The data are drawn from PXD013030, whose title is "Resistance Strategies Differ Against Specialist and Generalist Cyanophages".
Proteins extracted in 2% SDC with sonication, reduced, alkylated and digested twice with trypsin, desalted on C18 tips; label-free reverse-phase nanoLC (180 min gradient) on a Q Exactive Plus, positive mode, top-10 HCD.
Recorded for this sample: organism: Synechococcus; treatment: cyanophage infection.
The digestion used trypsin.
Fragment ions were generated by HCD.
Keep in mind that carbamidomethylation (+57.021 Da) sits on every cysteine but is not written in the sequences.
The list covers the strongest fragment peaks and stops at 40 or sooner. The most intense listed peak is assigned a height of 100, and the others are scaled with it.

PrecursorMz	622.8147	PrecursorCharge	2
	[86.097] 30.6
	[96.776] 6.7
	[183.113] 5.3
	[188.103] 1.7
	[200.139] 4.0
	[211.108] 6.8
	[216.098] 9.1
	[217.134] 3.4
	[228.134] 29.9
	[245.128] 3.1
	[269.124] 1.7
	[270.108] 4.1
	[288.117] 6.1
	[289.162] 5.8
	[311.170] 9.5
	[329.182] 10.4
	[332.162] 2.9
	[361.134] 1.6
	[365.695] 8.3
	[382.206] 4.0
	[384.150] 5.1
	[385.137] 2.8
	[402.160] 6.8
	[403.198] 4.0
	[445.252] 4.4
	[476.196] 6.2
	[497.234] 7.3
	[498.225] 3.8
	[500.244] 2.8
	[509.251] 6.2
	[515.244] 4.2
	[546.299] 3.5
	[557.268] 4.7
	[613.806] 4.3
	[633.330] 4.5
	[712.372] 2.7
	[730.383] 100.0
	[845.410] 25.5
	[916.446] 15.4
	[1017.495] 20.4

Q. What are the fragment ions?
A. imm. L/I 86.10 | int. NT-CO 188.10 | a2+ 200.14 | b2-NH3+ 211.11 | int. NT 216.10 | b2+ 228.13 | int. TAD-H2O 270.11 | int. TAD 288.12 | y3+ 289.16 | b3-H2O+ 311.17 | b3+ 329.18 | y8++ 365.70 | b4-H2O+ 382.21 | int. NTAD 402.16 | y5+ 445.25 | b5-H2O+ 497.23 | y11-H2O++ 500.24 | y11++ 509.25 | b5+ 515.24 | y6+ 546.30 | y12-H2O++ 557.27 | precursor-H2O++ 613.81 | y7+ 633.33 | y8-H2O+ 712.37 | y8+ 730.38 | y9+ 845.41 | y10+ 916.45 | y11+ 1017.50

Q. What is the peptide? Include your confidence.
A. INTADPSTGVGGR
Posterior probability: 99%
Next best: none close